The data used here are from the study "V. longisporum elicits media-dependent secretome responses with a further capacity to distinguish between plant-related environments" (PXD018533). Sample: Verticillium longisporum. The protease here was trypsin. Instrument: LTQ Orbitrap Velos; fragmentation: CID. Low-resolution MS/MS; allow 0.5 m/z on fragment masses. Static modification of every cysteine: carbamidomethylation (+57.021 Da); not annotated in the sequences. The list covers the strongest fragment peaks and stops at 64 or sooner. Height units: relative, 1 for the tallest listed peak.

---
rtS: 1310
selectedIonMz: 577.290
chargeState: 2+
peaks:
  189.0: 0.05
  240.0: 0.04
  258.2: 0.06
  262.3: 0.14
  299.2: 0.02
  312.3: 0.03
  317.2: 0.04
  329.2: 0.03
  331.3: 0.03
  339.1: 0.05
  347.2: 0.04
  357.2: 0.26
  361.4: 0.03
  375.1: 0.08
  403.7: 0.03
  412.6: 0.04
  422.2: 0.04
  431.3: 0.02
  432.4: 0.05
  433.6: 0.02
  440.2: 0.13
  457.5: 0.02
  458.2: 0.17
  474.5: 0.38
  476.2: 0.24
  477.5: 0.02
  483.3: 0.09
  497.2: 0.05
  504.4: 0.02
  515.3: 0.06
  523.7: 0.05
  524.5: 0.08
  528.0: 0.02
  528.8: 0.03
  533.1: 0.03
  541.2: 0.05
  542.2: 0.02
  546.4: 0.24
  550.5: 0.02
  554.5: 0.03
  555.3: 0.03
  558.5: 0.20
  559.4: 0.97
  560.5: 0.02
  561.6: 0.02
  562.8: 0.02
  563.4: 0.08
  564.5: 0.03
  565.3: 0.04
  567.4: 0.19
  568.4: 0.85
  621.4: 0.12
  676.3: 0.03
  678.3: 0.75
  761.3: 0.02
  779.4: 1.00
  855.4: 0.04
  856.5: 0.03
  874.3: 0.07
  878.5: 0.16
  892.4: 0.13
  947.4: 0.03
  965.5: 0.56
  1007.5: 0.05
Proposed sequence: STSVTGPYVDK
ID confidence: firm
Alternatives: none found
Intensity explained: 66% | Backbone bonds with an ion: 8 of 10 | Neutral mass: 1152.565 Da | Residues the ladder does not order: S1-T2, P7-Y8
Fragment assignments: 262.3 [y2]; 361.4 [y3]; 621.4 [y5]; 678.3 [y6]; 779.4 [y7]; 878.5 [y8]; 440.2 [y8(2+)]; 965.5 [y9]; 483.3 [y9(2+)]; 189.0 [b2]; 375.1 [b4]; 476.2 [b5]; 533.1 [b6]; 892.4 [b9]; 1007.5 [b10]; 947.4 [y9-H2O]; 474.5 [y9-H2O(2+)]; 258.2 [b3-H2O]; 357.2 [b4-H2O]; 458.2 [b5-H2O]; 515.3 [b6-H2O]; 874.3 [b9-H2O]; 347.2 [a4]; 568.4 [parent-H2O(2+)]